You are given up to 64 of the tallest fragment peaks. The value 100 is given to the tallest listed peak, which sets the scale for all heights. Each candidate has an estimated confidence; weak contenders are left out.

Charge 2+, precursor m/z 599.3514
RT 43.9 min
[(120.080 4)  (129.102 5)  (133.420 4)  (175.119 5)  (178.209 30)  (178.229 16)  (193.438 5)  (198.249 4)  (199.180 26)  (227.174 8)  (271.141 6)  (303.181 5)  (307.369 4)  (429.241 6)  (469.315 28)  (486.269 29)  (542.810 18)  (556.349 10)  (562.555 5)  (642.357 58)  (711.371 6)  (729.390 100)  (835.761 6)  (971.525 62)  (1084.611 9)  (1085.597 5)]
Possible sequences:
- ILK[GG]SPEIQR (confident, 99%)
Modified residues: a diglycine remnant of ubiquitin on K3
Chemical formula: C52H92N16O16
Calculated mass: 1196.6877 Da
Share of listed intensity explained: 78%
Bonds covered: 6 of 8
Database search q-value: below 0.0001
Protein match: Large ribosomal subunit protein uL4 (RPL4, P36578)
Residues: 292-300
Species: Homo sapiens
Neutral mass: 1196.688 Da
Residues the ladder does not order: P5-I7
Interpreted peaks: y(6) at 729.390, y(7) at 971.525, y(5) at 642.357, y(7) 2+ at 486.269, b(3) at 469.315, a(2) at 199.180, y(8) 2+ at 542.810, b(4) at 556.349, y(8) at 1084.611, b(2) at 227.174, y(6)-H2O at 711.371, y(1) at 175.119, y(2) at 303.181

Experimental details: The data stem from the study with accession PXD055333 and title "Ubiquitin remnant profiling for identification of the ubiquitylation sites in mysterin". The sample material stems from Homo sapiens. Sample conditions: strain: HEK293T; material: cells; genotype: mysterin wild type overexpression; extract: K-ε-GG ubiquitin remnant peptide enrichment. The enzyme used for digestion was trypsin. MS instrument: Orbitrap Fusion Lumos | fragmentation: HCD.